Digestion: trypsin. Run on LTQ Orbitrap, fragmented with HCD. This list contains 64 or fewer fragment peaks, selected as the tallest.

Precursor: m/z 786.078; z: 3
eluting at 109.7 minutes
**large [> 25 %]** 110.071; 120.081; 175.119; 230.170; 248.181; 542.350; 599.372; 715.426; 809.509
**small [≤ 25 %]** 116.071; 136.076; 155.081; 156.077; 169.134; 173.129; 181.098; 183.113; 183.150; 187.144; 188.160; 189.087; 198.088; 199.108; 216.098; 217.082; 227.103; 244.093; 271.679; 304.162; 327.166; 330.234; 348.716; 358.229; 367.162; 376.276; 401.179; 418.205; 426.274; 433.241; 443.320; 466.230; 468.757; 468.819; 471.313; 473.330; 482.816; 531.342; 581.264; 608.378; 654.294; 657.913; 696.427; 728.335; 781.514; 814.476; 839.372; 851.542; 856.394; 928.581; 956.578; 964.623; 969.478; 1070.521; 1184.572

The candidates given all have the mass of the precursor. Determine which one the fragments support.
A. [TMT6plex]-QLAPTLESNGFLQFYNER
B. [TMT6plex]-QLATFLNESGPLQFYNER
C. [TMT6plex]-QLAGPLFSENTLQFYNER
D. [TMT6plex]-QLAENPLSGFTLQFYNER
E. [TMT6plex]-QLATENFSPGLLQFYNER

Option C. Match counts for b and y ions: 10 for A, 10 for B, 16 for C, 11 for D and 10 for E.

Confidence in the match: secure, 99%
Fragment assignments: 120.081: immonium F, 136.076: immonium Y, 155.081: internal GP, 175.119: y1, 189.087: internal SE-CO, 198.088: internal NT-H2O, 216.098: internal NT, 217.082: internal SE, 230.170: whole tag, 244.093: internal EN, 304.162: y2, 330.234: a1, 358.229: b1, 401.179: y3-NH3, 418.205: y3, 443.320: a2, 471.313: b2, 542.350: b3, 581.264: y4, 599.372: b4, 696.427: b5, 728.335: y5, 781.514: a6, 809.509: b6, 839.372: y6-NH3, 856.394: y6, 928.581: a7, 956.578: b7, 969.478: y7, 1070.521: y8, 1184.572: y9